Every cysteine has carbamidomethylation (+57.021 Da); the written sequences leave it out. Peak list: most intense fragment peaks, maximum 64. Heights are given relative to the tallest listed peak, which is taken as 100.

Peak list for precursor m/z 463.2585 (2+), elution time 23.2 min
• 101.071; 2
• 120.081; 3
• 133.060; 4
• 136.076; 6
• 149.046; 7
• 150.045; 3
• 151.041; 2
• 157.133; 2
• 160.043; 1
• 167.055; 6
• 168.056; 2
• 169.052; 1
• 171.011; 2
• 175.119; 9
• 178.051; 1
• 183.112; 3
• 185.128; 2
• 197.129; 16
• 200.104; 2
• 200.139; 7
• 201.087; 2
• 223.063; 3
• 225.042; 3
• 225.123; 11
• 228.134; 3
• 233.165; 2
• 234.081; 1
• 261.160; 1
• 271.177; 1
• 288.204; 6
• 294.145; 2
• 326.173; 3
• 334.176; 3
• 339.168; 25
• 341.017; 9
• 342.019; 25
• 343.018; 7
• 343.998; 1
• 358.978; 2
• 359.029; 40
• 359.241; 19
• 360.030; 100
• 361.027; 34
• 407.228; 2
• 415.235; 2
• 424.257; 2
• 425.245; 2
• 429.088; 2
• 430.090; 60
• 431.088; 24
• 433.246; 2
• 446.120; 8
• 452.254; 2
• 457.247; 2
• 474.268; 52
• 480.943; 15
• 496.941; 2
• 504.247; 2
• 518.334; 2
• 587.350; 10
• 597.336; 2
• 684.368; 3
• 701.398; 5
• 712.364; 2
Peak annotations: 175.119 y1, 288.204 y2, 359.241 y3, 474.268 y4, 587.350 y5, 701.398 y6, 225.123 b2, 339.168 b3, 452.254 b4, 271.177 y2-17, 457.247 y4-17, 684.368 y6-17, 197.129 a2, 424.257 a4, 101.071 imm Q
Putative IDs:
1) (pyro)-QLNIDALR - 99%
PTMs: cyclisation to pyroglutamate on the N-terminus; Elemental formula: C40H68N12O13; Intensity explained: 28%; Backbone bonds with an ion: 6 of 7; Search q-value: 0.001; Organism: Homo sapiens; Precursor neutral mass: 924.502 Da; Order taken from the database: Q1-L2

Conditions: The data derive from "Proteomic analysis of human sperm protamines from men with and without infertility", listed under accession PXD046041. This sample is of Homo sapiens origin. The study assesses protamine isoforms and post-translational modifications in human sperm to find how they differ in infertile men with reduced sperm motility or low sperm count. Sperm from fertile normozoospermic men, infertile asthenozoospermic men and infertile oligoasthenoteratozoospermic men were analysed by top-down and bottom-up LC-MS. These bottom-up runs digest gel-isolated protamine bands with trypsin, chymotrypsin or elastase. Experimental condition: material: sperm; extract: acid-extracted protamines, gel bands of protamine 1 and 2. Peptides were produced with trypsin as the protease. Instrument used: Orbitrap Fusion Lumos.